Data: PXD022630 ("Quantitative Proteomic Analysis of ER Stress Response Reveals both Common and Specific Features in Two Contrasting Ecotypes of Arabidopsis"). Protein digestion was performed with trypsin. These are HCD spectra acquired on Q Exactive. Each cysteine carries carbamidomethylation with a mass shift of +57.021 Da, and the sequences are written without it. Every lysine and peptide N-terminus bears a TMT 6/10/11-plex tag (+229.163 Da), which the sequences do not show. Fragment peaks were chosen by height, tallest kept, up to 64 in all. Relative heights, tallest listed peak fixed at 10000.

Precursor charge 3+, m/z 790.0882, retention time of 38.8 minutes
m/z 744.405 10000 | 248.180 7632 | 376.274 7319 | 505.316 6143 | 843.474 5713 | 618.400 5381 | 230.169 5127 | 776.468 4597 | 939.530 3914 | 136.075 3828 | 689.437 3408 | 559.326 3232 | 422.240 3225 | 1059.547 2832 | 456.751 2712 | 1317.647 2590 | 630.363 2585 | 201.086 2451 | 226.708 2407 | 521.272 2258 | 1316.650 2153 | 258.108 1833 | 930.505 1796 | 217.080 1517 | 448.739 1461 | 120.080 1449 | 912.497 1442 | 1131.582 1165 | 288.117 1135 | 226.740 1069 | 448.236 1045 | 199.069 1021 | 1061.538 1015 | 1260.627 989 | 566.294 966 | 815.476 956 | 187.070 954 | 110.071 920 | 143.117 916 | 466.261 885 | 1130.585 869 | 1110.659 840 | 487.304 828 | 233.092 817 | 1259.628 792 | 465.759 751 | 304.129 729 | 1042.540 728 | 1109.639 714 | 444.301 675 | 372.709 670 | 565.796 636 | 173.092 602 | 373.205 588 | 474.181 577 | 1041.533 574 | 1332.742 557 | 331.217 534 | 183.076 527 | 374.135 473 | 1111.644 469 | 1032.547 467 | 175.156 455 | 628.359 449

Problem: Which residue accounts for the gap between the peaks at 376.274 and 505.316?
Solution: The difference is 129.042, which corresponds to glutamate (E), residue mass 129.043.

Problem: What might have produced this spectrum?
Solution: TIDANVSEAEGIYSALEK
How sure: near certain
Lower-ranked matches: -

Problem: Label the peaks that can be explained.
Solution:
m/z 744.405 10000 b5 | 248.180 7632 none | 376.274 7319 y1 | 505.316 6143 y2 | 843.474 5713 b6 | 618.400 5381 y3 | 230.169 5127 tag ion | 776.468 4597 y5 | 939.530 3914 y6 | 136.075 3828 imm(Y) | 689.437 3408 y4 | 559.326 3232 b3 | 422.240 3225 none | 1059.547 2832 b8 | 456.751 2712 none | 1317.647 2590 b11 isotope | 630.363 2585 b4 | 201.086 2451 internal EA | 226.708 2407 none | 521.272 2258 none | 1316.650 2153 b11 | 258.108 1833 internal AEG | 930.505 1796 b7 | 217.080 1517 internal SE | 448.739 1461 none | 120.080 1449 none | 912.497 1442 b7-H2O | 1131.582 1165 b9 isotope | 288.117 1135 internal SEA | 226.740 1069 none | 448.236 1045 none | 199.069 1021 internal SE-H2O | 1061.538 1015 none | 1260.627 989 b10 isotope | 566.294 966 none | 815.476 956 a6 | 187.070 954 internal DA | 110.071 920 none | 143.117 916 none | 466.261 885 none | 1130.585 869 b9 | 1110.659 840 y8 isotope | 487.304 828 y2-H2O | 233.092 817 none | 1259.628 792 b10 | 465.759 751 none | 304.129 729 none | 1042.540 728 b8-H2O isotope | 1109.639 714 y8 | 444.301 675 b2 | 372.709 670 none | 565.796 636 none | 173.092 602 internal EA-CO | 373.205 588 none | 474.181 577 none | 1041.533 574 b8-H2O | 1332.742 557 none | 331.217 534 b1 | 183.076 527 internal EA-H2O | 374.135 473 none | 1111.644 469 y8 2nd isotope | 1032.547 467 none | 175.156 455 none | 628.359 449 none

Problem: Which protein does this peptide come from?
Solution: Transaldolase (AN1_LOCUS22108, A0A654G0W2), residues 378 to 395 (not unique: other genes encoding it, 1).

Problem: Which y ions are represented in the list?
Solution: y1, y2, y3, y4, y5, y6 and y8.

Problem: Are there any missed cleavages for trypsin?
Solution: No, none.

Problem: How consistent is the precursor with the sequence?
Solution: Error -6.2 ppm vs. calculated m/z 790.0931.